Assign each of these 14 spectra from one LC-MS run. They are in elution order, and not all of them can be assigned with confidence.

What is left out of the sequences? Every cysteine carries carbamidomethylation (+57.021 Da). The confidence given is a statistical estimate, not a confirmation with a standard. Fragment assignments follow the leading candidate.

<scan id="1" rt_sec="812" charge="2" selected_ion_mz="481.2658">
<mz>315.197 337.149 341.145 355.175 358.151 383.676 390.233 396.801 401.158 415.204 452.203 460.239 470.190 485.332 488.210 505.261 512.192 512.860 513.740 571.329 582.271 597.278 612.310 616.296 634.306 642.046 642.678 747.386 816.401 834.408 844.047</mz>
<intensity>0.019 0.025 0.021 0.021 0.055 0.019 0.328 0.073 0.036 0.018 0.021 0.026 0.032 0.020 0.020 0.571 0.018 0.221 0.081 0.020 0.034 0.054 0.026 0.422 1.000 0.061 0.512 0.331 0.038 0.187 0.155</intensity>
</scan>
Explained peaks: -
Proposed peptide: none found

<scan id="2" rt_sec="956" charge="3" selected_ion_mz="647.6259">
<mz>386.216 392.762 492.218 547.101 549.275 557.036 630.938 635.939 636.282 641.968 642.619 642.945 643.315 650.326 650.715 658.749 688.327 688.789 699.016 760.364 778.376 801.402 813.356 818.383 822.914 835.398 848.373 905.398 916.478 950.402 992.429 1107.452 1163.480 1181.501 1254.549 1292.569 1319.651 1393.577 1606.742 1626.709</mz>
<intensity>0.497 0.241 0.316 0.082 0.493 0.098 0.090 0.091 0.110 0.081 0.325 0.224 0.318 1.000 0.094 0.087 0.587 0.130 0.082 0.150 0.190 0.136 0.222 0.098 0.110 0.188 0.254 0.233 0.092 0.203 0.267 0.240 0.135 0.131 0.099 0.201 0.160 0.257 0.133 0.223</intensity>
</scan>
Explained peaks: -
Proposed peptide: unassigned

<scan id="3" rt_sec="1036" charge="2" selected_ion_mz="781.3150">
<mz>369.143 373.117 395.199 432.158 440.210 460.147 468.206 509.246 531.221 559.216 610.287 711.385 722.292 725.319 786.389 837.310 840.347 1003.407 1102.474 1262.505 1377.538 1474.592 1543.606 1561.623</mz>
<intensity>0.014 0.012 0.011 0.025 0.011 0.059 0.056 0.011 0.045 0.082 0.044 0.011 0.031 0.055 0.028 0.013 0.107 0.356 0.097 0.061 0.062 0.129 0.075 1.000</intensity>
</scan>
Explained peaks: -
Proposed peptide: unknown

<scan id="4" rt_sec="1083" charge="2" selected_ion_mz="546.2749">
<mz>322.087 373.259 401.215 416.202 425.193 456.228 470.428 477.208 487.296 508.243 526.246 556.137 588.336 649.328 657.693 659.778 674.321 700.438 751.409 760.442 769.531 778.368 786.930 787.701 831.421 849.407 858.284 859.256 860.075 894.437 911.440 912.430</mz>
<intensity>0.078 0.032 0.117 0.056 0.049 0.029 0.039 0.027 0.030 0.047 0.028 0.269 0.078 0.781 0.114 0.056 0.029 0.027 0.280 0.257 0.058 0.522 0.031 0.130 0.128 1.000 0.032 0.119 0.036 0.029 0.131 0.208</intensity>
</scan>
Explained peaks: y3+ +EPR (401.215), y5+ +TF (649.328), y6+ +E (778.368), y7+ +A (849.407), y7-H2O++ (416.202), b5-H2O+ (526.246)
Proposed peptide: ELAETFEPR
Conf.: 70%
Competing matches: none close

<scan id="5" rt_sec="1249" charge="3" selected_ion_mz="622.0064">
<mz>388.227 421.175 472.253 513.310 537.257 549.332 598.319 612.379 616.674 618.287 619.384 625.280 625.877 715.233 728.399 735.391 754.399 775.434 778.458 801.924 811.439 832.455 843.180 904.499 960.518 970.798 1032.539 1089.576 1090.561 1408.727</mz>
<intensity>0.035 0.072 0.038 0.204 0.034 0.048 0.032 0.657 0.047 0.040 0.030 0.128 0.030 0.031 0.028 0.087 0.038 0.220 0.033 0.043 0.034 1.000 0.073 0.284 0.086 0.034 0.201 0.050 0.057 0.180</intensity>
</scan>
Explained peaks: -
Proposed peptide: unknown

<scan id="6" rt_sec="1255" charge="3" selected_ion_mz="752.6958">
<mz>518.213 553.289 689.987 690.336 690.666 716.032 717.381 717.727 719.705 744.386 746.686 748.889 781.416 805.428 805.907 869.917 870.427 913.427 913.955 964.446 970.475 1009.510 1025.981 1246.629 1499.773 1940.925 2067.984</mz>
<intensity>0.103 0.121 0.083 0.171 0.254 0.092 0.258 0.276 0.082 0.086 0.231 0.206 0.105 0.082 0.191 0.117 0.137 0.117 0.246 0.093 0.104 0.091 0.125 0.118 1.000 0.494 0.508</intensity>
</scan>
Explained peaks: y4+ (553.289), y6+ +VE (781.416), y8+ +DL (1009.510), y14++ (869.917), y15++ +S (913.427), y16++ +N (970.475), y17+ +Q (2067.984), y17+++ (689.987), b5+ (518.213), y17-NH3++ (1025.981), parent-H2O+++ (746.686)
Proposed peptide: TSQNSELNNMQDLVEDYKK
Conf.: 90%
Competing matches: none close
Mods: none
Backbone bonds with an ion: 7 of 18
Stretches of unproven order: T1-S2, E6-Q11, D12-L13, V14-E15, D16-K19

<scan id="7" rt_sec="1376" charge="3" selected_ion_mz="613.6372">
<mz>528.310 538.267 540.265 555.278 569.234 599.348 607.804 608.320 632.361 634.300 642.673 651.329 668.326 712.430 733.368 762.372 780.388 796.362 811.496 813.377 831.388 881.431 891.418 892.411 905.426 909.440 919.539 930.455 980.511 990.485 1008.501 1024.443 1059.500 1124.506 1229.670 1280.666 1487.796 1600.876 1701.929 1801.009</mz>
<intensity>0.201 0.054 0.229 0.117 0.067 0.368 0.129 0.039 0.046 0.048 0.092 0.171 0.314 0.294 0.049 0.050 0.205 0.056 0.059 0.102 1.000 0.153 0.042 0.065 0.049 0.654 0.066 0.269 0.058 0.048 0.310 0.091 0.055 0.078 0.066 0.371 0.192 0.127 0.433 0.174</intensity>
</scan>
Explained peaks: y4+ (540.265), y5+ +Q (668.326), y6+ +Y (831.388), y7+ +V (930.455), y8+ +E (1059.500), b6+ (780.388), b7+ +E (909.440), b8+ +V (1008.501), y6-H2O+ (813.377), b6-H2O+ (762.372), b7-H2O+ (891.418), b7-NH3+ (892.411), b8-H2O+ (990.485), a8+ (980.511)
Proposed peptide: FKDIFEEVYQTEYK
Conf.: 90%
Competing matches: none close
Mods: none
Backbone bonds with an ion: 5 of 13
Stretches of unproven order: F1-E6, T11-K14

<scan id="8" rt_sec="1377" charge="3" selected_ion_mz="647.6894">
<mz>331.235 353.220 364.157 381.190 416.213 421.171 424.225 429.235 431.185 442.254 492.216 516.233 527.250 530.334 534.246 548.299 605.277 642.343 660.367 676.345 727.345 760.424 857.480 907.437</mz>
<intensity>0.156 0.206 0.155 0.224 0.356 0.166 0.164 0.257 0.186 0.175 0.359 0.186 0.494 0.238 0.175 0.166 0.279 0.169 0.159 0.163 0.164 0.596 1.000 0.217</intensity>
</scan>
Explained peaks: -
Proposed peptide: no peptide assigned

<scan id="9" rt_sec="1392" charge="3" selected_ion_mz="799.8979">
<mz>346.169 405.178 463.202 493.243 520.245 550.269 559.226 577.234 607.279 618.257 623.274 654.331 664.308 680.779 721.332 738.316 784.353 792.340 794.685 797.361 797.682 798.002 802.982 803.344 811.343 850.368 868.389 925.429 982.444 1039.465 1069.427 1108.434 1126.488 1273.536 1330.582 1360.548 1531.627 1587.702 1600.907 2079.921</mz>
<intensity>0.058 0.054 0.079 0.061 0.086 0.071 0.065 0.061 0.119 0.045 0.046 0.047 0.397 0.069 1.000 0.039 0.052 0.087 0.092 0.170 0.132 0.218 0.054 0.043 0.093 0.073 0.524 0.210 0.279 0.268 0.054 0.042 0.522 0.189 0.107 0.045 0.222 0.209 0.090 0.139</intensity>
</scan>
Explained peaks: -
Proposed peptide: unknown
Part of the spectrum fits: GGGFGGGSSFGGGSGFSGGGFGGGGFGGGR (3+), giving b8+ (577.234), y11+ (925.429), y12+ (982.444), y13+ (1039.465), b14+ (1069.427), b17+ (1360.548), b20+ (1531.627)

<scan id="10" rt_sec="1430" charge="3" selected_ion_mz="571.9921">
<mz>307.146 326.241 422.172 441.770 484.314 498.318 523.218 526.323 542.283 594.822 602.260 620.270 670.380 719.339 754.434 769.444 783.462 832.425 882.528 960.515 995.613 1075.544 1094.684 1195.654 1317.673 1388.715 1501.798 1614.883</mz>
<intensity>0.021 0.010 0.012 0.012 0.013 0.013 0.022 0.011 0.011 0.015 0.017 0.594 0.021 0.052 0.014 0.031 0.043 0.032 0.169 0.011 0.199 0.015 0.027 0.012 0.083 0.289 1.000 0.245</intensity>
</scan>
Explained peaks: -
Proposed peptide: unknown

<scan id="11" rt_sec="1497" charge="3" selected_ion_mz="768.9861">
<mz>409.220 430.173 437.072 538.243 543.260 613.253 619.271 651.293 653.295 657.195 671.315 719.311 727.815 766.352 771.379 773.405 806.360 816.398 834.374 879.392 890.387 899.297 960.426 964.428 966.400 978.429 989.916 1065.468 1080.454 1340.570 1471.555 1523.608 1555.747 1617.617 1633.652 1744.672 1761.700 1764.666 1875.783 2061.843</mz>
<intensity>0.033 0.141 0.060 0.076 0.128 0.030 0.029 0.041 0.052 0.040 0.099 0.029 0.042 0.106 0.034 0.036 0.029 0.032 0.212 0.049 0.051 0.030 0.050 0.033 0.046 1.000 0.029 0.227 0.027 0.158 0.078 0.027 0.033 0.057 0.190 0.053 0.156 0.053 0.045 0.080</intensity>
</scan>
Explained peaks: y3+ +FSR (409.220), y6+ +NNE (766.352), y8+ +PD (978.429), y9+ +S (1065.468), y10++ +C (613.253), y12+ +MD (1471.555), y15+ +LQY (1875.783), y16+ +W (2061.843), b3+ +DQW (430.173), b4+ +L (543.260), b5+ +Q (671.315), b6+ +Y (834.374), b8+ +MD (1080.454), y8-H2O+ (960.426), y13-NH3+ (1617.617), y14-H2O+ (1744.672), b5-H2O+ (653.295)
Proposed peptide: DQWLQYMDCSPDNNEFSR
Conf.: 99%
Competing matches: none close
Mods: only the fixed ones
Backbone bonds with an ion: 10 of 17
Stretches of unproven order: D1-Q2, M7-D8, P11-D12, N13-E15, F16-R18

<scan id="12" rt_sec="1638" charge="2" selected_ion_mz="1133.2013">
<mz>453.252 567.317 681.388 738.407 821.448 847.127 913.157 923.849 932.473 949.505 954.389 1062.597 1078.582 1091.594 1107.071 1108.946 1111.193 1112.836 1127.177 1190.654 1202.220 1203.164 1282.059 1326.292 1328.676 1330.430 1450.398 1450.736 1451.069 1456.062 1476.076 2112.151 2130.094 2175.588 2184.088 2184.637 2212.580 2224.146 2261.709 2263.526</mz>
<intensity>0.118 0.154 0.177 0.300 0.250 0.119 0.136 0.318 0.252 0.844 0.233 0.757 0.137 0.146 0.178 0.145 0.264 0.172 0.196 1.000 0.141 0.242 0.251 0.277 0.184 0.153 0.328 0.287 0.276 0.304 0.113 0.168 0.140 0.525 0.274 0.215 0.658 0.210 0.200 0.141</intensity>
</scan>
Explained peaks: -
Proposed peptide: no confident match

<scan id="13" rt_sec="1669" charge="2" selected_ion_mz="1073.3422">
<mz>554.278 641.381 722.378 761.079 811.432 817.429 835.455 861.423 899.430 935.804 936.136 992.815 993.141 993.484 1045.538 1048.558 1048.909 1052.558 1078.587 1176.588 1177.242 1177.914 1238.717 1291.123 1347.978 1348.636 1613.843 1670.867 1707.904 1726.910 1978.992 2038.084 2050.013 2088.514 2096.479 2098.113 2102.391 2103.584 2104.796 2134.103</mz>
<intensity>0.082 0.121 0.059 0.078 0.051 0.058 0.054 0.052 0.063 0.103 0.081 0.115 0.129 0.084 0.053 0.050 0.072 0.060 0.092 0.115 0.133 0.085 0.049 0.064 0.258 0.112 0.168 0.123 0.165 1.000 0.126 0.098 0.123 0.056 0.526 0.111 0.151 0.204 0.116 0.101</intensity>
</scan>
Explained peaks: -
Proposed peptide: unidentified

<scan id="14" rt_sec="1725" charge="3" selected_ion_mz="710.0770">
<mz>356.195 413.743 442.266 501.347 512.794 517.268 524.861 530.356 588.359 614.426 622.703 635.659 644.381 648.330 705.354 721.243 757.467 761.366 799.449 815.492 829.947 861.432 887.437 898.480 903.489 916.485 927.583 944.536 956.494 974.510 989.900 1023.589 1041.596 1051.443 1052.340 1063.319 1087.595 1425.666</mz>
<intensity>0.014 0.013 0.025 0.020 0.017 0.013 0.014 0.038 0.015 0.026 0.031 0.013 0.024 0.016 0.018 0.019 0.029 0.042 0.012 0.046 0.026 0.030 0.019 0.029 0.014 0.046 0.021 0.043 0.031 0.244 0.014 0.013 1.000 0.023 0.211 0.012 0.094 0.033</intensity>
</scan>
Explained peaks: y5+ (501.347), y6+ +I (614.426), y8+ +NS (815.492), y9+ +E (944.536), y10+ +P (1041.596), b7+ (644.381), b8+ +L (757.467), b10+ +CG (974.510), b11+ +I (1087.595), y10-H2O+ (1023.589), y10-NH3++ (512.794), b10-H2O+ (956.494)
Proposed peptide: LIVGGFGLCGIPENSIAALVK
Conf.: 90%
Competing matches: none close
Mods: only the fixed ones
Backbone bonds with an ion: 8 of 20
Stretches of unproven order: L1-G7, C9-G10, N14-S15, A17-K21

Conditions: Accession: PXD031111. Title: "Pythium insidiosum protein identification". Sample source (organism): Pythium sp. PV So7. Sample details: strain: Pi-S; material: cell-free culture filtrate; medium: Sabouraud dextrose broth; time: 7 days; treatment: 37 °C (body temperature). The digest was prepared with trypsin. The mass spectrometer was Bruker Daltonics micrOTOF series.